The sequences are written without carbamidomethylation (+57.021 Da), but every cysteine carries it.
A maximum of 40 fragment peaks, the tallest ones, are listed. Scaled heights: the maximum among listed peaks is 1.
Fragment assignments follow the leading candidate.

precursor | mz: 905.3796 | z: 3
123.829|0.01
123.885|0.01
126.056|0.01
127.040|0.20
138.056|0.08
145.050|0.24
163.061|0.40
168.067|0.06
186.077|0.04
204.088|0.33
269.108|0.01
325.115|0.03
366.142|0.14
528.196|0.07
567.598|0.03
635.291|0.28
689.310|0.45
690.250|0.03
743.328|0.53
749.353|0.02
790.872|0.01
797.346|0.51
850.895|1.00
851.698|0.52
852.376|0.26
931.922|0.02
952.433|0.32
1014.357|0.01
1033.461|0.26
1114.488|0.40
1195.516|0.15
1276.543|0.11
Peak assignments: nothing assigned
Matches: none found
Precursor neutral mass: 2713.117 Da

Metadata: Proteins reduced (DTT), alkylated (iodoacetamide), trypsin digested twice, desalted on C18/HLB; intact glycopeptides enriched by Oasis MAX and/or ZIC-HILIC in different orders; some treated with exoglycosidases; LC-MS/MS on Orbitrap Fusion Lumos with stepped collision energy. Sample details: organism: Mus musculus; material: brain; treatment: untreated; extract: MAX glycopeptide enrichment. Protease used: trypsin. Acquired on Orbitrap Fusion Lumos with HCD.